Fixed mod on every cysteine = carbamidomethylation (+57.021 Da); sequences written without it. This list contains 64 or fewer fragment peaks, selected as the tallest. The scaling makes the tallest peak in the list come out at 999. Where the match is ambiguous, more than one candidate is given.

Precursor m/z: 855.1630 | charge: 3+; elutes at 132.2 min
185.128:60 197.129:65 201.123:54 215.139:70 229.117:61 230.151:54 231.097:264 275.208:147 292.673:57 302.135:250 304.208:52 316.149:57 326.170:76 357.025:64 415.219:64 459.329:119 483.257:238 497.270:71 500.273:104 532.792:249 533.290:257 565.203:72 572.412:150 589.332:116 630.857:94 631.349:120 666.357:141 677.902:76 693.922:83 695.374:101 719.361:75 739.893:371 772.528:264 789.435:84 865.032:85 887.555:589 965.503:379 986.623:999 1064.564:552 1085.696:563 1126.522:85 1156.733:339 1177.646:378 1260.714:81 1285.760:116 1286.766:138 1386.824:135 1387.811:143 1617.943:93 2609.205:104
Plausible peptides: {"TKVHAELADVLTEAVVDSILAIKK": "very high"}
Formula: C115H199N29O36
Theoretical neutral mass: 2562.4633 Da
Precursor error: +1.5 ppm
Explained intensity: 86%
Backbone bonds with an ion: 14 of 23
Organism: Homo sapiens
Neutral mass: 2562.467 Da
Order not shown by the fragments: T1-K2, V3-E6, L7-D9, S18-I19, A21-I22
Annotated peaks: 185.13 LA internal, 197.13 LT-H2O internal, 201.12 SI internal, 215.14 LT internal, 230.15 b2+, 231.10 TE internal, 275.21 y2+, 302.14 TEA internal, 316.15 DSI internal, 415.22 LTEA internal, 459.33 y4+, 483.26 b9++, 532.79 b10++, 533.29 b10++ 13C, 572.41 y5+, 589.33 b11++, 630.86 b12-H2O++, 631.35 b12-NH3++, 666.36 b6+, 693.92 y13++, 695.37 b13-H2O++, 739.89 b14++, 772.53 y7+, 789.44 b15++, 887.56 y8+, 965.50 b9+, 986.62 y9+, 1064.56 b10+, 1085.70 y10+, 1156.73 y11+, 1177.65 b11+, 1260.71 b12-H2O+, 1285.76 y12+, 1286.77 y12+ 13C, 1386.82 y13+

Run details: The sample analysed here came from Homo sapiens. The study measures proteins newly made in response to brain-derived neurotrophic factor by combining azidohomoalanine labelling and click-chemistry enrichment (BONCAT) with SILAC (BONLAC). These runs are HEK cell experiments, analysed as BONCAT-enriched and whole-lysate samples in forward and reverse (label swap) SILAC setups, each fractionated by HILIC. Experimental condition: material: cultured cells; fraction: HILIC fraction 12. Enzyme used for proteolysis: trypsin. The fragments were produced by HCD.